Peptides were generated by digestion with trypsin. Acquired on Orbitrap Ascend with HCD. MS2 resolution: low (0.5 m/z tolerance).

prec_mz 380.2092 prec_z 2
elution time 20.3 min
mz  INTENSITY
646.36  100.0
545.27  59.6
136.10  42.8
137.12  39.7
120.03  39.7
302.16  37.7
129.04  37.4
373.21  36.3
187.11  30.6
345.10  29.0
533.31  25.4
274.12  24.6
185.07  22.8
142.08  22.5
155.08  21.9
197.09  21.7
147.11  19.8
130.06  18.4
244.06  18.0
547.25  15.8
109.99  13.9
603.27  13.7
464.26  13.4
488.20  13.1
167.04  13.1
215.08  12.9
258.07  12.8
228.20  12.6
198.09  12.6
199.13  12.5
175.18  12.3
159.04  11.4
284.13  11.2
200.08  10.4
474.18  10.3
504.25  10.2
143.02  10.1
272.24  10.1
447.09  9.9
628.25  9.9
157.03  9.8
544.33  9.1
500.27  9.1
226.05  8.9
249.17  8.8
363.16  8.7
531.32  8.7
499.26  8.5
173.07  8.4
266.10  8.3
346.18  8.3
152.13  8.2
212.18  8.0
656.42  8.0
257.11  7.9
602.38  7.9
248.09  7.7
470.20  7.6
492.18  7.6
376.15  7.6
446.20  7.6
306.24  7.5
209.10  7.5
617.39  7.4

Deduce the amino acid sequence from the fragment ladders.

From precursor m/z 380.2092 and charge 2+, the neutral mass comes to 758.404 Da.

y-ion series, C-terminus onward, starting at 19.018 (water plus a proton):
y 155.08: +136.06 = unidentified residues
y 302.16: +147.08 = F
y 373.21: +71.05 = A
y 488.20: +114.99 = D
y 545.27: +57.07 = G
y 646.36: +101.09 = T
Spacing between the final y ion and MH+: 113.05 = L/I

The b ions, taken from the N-terminus, build up from a proton (1.007):
b2 215.08: +214.07 = tentatively D + V, or L/I + T, order unknown
b3 272.24: +57.16 = G

From these steps alone: LTGDAF<136.06>. I and L are not distinguished.

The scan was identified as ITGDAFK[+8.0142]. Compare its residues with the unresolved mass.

Gap 136.06 -> K[+8.0142] (136.109)
Its calculated mass is 758.405 Da, and the precursor gives 758.404.

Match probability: 99%
Assignments: immonium F at 120.03, y1 at 155.08, a2 at 187.11, b2-H2O at 197.09, b2 at 215.08, a3 at 244.06, b3 at 272.24, y2-H2O at 284.13, y2 at 302.16, y3 at 373.21, y4-H2O at 470.20, y4 at 488.20, y5 at 545.27, y6-H2O at 628.25, y6 at 646.36